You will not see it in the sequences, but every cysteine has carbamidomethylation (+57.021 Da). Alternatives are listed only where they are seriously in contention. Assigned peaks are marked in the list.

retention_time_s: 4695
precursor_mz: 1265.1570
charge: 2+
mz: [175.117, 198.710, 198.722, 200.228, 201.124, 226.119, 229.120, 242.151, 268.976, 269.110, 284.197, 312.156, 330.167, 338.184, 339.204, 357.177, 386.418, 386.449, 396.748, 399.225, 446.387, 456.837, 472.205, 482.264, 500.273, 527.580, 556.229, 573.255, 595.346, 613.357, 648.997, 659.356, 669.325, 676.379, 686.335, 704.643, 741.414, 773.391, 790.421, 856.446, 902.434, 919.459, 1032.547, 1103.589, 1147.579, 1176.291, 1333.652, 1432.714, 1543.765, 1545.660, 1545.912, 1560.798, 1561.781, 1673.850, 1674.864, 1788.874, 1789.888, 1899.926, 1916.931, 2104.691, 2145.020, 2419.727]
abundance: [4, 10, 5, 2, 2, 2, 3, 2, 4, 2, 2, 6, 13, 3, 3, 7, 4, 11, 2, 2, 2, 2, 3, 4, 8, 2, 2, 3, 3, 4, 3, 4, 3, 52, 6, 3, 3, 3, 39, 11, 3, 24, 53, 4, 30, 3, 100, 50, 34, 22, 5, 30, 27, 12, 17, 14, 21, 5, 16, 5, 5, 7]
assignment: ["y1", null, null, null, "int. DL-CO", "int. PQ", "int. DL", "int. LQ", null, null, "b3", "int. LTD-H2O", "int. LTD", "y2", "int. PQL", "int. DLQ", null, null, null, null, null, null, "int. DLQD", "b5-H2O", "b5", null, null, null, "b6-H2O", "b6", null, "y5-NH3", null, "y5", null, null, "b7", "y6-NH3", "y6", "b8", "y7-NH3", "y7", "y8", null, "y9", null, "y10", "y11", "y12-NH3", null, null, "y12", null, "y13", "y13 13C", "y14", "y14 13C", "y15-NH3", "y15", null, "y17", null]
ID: AVLTDLQDIQVWDIENPQLYR
Certainty: 0.99
Mass error: +3.3 ppm; Share of listed intensity explained: 81%; Bonds covered: 16 of 20; Protein match: Beta-galactosidase (lacZ, A0A0B7GXG2); Location: 231-251; Neutral mass: 2528.299 Da; Residues whose order the peaks leave open: A1-L3, P17-L19

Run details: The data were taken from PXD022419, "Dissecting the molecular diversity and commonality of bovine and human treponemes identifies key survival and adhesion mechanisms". Sample conditions: organism: Treponema phagedenis; material: cell pellet. The proteins had been digested by trypsin. Measured on Q Exactive.